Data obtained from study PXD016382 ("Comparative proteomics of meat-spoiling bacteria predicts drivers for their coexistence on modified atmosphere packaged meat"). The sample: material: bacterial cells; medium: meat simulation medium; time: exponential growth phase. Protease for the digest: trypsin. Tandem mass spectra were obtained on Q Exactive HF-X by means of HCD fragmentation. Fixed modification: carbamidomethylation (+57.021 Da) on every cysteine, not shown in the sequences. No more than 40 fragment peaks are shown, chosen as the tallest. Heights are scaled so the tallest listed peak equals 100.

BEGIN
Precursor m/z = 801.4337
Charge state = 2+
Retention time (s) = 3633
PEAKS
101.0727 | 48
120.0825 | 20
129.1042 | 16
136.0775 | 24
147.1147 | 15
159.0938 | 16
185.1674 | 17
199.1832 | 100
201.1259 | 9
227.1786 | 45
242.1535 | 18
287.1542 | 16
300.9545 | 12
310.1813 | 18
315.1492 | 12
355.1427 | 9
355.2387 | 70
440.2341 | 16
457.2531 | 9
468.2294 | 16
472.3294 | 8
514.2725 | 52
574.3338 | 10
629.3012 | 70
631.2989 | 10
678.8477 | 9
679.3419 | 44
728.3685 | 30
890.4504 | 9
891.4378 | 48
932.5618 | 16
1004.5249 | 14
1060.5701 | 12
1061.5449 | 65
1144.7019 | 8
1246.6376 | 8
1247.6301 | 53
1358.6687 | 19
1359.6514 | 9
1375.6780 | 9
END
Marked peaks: 147.1147 -> y1, 310.1813 -> y2, 457.2531 -> y3, 514.2725 -> y4, 629.3012 -> y5, 728.3685 -> y6, 891.4378 -> y7, 1004.5249 -> y8, 1061.5449 -> y9, 1247.6301 -> y10, 1375.6780 -> y11, 227.1786 -> b2, 355.2387 -> b3, 129.1042 -> y1-H2O, 1358.6687 -> y11-NH3, 199.1832 -> a2, 242.1535 -> internal-IQ, 287.1542 -> internal-QW-CO, 315.1492 -> internal-QW, 101.0727 -> imm. Q, 120.0825 -> imm. F, 136.0775 -> imm. Y, 159.0938 -> imm. W
Shortlist: {"IIQWGLYVN(deam)GFYK": "very strong, 99%"}
Modified residues: deamidation on N9; Elemental formula: C80H112N16O19; Theoretical neutral mass: 1600.8290 Da; Mass error: +14.9 ppm; Intensity explained: 78%; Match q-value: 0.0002; Source protein: Peptidoglycan binding-like domain-containing protein (BN424_mp0034, A0A1Z5AWZ8); Observed mass: 1600.853 Da; Residues whose order the peaks leave open: none